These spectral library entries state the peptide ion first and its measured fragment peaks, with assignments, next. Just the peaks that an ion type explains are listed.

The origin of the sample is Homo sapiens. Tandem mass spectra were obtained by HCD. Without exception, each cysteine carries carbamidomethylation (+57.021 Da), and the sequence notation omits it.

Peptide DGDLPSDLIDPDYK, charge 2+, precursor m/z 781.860
129.102; 5% (y1-H2O)
147.113; 5% (y1)
173.056; 17% (b2)
270.072; 7% (b3-H2O)
288.082; 100% (b3)
300.118; 18% (internal PSD)
310.176; 27% (y2)
373.173; 8% (a4)
376.150; 5% (internal PDY)
401.170; 5% (b4)
413.203; 17% (internal DLPS)
522.256; 71% (y4)
581.788; 7% (y10(2+))
637.281; 23% (y5)
641.315; 19% (internal PSDLID)
750.366; 9% (y6)
863.451; 7% (y7)
978.479; 16% (y8)
1065.507; 19% (y9)
1162.567; 81% (y10)
Probability: 90%

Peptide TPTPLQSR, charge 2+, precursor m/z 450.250
158.092; 2% (y1-NH3)
171.113; 24% (a2)
175.119; 5% (y1)
181.097; 4% (b2-H2O)
183.149; 4% (internal PL-CO)
199.108; 26% (b2)
211.144; 3% (internal PL)
262.151; 5% (y2)
282.144; 2% (b3-H2O)
300.155; 5% (b3)
300.677; 23% (y5(2+))
339.203; 4% (internal PLQ)
342.196; 10% (y6-H2O(2+))
351.201; 3% (y6(2+))
372.199; 2% (y3-H2O)
373.184; 3% (y3-NH3)
390.210; 19% (y3)
399.728; 3% (y7(2+))
441.248; 1% (precursor-H2O(2+))
503.294; 20% (y4)
582.335; 2% (y5-H2O)
583.321; 4% (y5-NH3)
600.347; 100% (y5)
683.383; 2% (y6-H2O)
701.394; 25% (y6)
798.446; 4% (y7)
Probability: 99%